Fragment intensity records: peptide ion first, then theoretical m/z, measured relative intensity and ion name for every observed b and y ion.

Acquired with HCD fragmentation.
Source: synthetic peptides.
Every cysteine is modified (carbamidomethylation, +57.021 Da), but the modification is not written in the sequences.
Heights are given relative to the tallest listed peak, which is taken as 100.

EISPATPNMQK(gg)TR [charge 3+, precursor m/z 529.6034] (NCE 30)
175.119 20 y1+
243.134 18 b2+
276.167 18 y2+
389.205 7 y5++
446.227 6 y6++
494.753 94 y7++
518.305 35 y3+
545.277 50 y8++
580.796 8 y9++
599.304 7 b6+
629.322 75 y10++
646.363 42 y4+
672.838 41 y11++
729.380 6 y12++
777.404 19 y5+
891.447 18 y6+
988.499 100 y7+
1089.547 15 y8+
1160.584 10 y9+

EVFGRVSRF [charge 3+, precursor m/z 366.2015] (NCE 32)
166.086 5 y1+
332.698 1 y5++
361.209 100 y6++
409.219 5 y3+
434.743 53 y7++
484.277 4 y8++
508.288 8 y4+

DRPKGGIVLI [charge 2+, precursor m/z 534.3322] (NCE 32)
132.102 15 y1+
245.186 62 y2+
272.135 18 b2+
306.167 2 b6++
344.254 1 y3+
362.709 30 b7++
412.243 57 b8++
468.785 34 b9++
476.819 6 y9++
497.283 14 b4+
554.305 5 b5+
611.326 12 b6+
724.410 60 b7+
823.478 100 b8+
936.562 21 b9+

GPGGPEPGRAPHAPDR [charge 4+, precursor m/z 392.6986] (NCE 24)
155.081 14 b2+
175.119 7 y1+
194.103 4 y3++
212.103 7 b3+
229.622 3 y4++
269.124 5 b4+
358.525 17 y10+++
366.177 3 b5+
370.853 6 b12+++
387.199 26 y3+
394.532 2 b13+++
433.890 34 y12+++
452.897 16 y13+++
458.236 13 y4+
471.904 100 y14+++
487.246 1 b11++
488.757 4 y9++
495.220 1 b6+
504.255 3 y15+++
537.284 91 y10++
555.776 4 b12++
595.295 1 y5+
601.805 8 y11++
650.331 3 y12++

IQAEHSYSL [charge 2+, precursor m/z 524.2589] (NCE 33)
110.071 26 imm(H)
132.102 50 y1+
219.134 93 y2+
242.150 65 b2+
313.187 13 b3+
333.664 19 b6++
458.712 20 b8++
579.289 13 b5+
606.288 43 y5+
666.321 24 b6+
735.331 8 y6+
806.368 100 y7+
829.384 18 b7+
916.416 46 b8+
934.427 36 y8+

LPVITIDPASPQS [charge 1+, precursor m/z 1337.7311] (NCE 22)
310.213 3 b3+
331.161 13 y3+
418.193 4 y4+
423.297 3 b4+
524.344 7 b5+
586.283 78 y6+
637.428 16 b6+
701.310 42 y7+
752.455 76 b7+
814.394 8 y8+
849.508 1 b8+
915.442 15 y9+
920.545 25 b9+
1007.577 100 b10+
1028.526 12 y10+
1104.630 2 b11+
1232.688 19 b12+